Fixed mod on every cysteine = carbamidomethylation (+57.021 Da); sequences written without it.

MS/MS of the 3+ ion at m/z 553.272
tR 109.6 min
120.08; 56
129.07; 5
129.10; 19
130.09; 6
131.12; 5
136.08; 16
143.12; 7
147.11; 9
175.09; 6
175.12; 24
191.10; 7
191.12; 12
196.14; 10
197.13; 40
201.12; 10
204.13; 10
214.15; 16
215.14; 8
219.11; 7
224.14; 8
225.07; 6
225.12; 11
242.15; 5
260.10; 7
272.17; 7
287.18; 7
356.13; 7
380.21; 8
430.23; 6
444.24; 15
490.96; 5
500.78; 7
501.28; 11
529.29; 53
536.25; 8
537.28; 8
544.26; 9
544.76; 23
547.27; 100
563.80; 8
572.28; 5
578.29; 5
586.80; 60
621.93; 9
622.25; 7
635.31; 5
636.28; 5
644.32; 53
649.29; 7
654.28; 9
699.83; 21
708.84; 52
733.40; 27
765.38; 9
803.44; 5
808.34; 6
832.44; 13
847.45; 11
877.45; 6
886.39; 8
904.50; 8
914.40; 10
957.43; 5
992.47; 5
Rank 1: QLEDN(+0.98)GIQADRLER
Confidence in the match: firm
Close rivals: -
Backbone bonds with an ion: 10 of 13
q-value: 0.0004
Precursor neutral mass: 1656.794 Da
Fragment matches:
y1 175.12
a2 214.15
b2-H2O 224.14
b2-NH3 225.12
b2 242.15
y4++ 287.18
y6++ 380.21
y7++ 444.24
y8++ 500.78
y9++ 529.29
parent-H2O+++ 547.27
y10-NH3++ 578.29
y10++ 586.80
y11-H2O++ 635.31
y11++ 644.32
y12-H2O++ 699.83
y12++ 708.84
y13++ 765.38

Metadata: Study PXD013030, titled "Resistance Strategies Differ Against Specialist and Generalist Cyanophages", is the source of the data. Experimental condition: organism: Synechococcus; treatment: cyanophage infection. The protease here was trypsin. Mass spectrometer: Q Exactive. Fragmentation method: HCD.